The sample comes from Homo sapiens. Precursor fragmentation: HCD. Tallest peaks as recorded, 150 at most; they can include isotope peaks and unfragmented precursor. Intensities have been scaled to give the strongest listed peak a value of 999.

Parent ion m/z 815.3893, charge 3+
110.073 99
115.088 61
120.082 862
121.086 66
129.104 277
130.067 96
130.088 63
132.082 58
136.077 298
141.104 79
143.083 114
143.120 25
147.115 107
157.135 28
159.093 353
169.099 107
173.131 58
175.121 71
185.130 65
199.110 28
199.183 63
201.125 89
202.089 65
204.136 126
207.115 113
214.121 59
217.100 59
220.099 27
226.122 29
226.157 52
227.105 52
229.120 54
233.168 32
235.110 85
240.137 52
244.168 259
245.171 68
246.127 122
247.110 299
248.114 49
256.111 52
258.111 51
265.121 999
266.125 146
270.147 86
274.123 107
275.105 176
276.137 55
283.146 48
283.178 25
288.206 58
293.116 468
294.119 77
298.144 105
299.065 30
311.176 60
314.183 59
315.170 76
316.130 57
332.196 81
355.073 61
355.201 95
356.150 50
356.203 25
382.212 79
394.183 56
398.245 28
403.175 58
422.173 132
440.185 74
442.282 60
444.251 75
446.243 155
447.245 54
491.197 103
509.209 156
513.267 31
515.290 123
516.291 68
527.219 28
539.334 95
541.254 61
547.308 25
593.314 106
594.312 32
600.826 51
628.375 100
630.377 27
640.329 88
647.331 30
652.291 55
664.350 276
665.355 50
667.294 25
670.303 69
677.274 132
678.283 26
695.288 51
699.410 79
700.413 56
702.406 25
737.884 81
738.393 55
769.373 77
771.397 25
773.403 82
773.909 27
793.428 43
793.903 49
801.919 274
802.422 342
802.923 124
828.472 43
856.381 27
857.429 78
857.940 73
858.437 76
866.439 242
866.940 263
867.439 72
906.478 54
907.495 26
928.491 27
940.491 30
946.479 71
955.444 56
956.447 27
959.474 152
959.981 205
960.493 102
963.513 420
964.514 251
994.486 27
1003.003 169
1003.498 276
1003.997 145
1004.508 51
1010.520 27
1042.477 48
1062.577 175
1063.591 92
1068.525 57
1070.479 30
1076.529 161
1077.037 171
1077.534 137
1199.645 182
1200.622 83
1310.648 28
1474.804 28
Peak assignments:
immonium H: 110.073
immonium F: 120.082
immonium F+i: 121.086
immonium Y: 136.077
immonium W: 159.093
a2: 265.121
int QH: 266.125
b2-H2O: 275.105
b2: 293.116
b2+i: 294.119
int WE: 316.130
b3-H2O: 422.173
b3: 440.185
b4-H2O: 509.209
b4: 527.219
y12²⁺: 664.350
b5-H2O: 695.288
y13²⁺: 737.884
y13²⁺+i: 738.393
y14²⁺: 773.403
y14²⁺+i: 773.909
y15²⁺: 801.919
y15²⁺+i: 802.422
y15²⁺+2i: 802.923
y16-H2O²⁺: 857.429
y16²⁺: 866.439
y16²⁺+i: 866.940
y16²⁺+2i: 867.439
y9-NH3: 946.479
y17²⁺: 959.474
y17²⁺+i: 959.981
y9: 963.513
y9+i: 964.514
y18-NH3²⁺: 994.486
y18²⁺: 1003.003
y18²⁺+i: 1003.498
y18²⁺+2i: 1003.997
y10: 1062.577
y19²⁺: 1076.529
y19²⁺+i: 1077.037
y19²⁺+2i: 1077.534
y11: 1199.645
Top candidate: EYFSWEGAFQHVGKAFNQ(+0.98)GKI
Posterior probability: 50%
Competing matches: EYFSWEGAFQHVGKAFN(+0.98)QGKI, probability 40%
Species: Homo sapiens | Neutral mass: 2443.146 Da